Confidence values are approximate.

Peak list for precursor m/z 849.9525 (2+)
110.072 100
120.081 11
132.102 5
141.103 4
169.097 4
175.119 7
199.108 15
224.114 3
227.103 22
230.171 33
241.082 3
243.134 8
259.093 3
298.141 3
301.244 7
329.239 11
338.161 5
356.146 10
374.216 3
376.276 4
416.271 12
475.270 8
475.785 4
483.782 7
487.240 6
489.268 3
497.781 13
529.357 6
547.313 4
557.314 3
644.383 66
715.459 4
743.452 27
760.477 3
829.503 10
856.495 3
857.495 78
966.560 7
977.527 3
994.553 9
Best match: (tmt)-VSLDVNHFAPEEL (secure)
Modifications: a TMT 6/10/11-plex tag on the N-terminus | Formula: C74[13C]4H120N17[15N]O24 | Mass error: +4.5 ppm | Matched intensity: 90% | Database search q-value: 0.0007 | From protein: Heat shock protein beta-1 (Hspb1, P14602) | Position in protein: 101-113 | Species: Mus musculus | Observed mass: 1697.890 Da | Residues whose order the peaks leave open: F8-A9, P10-E12
Peak identities:
110.072 100 imm. H
120.081 11 imm. F
132.102 5 y_1
141.103 4 internal AP-CO
169.097 4 internal AP
175.119 7 unknown
199.108 15 internal PE-CO
224.114 3 unknown
227.103 22 internal PE
230.171 33 intact tag
241.082 3 internal EE-H2O
243.134 8 y_2-H2O
259.093 3 internal EE
298.141 3 internal APE
301.244 7 a_1
329.239 11 b_1
338.161 5 unknown
356.146 10 internal PEE
374.216 3 unknown
376.276 4 unknown
416.271 12 b_2
475.270 8 unknown
475.785 4 unknown
483.782 7 unknown
487.240 6 y_4
489.268 3 b_7-NH3²⁺
497.781 13 b_7²⁺
529.357 6 b_3
547.313 4 unknown
557.314 3 unknown
644.383 66 b_4
715.459 4 a_5
743.452 27 b_5
760.477 3 unknown
829.503 10 a_6
856.495 3 unknown
857.495 78 b_6
966.560 7 a_7
977.527 3 b_7-NH3
994.553 9 b_7

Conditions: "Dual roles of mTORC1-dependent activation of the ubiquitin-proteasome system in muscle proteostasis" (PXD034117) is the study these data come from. Species of origin: Mus musculus. Sample conditions: material: skeletal muscle. Proteolysis: trypsin. Instrument: Q Exactive HF.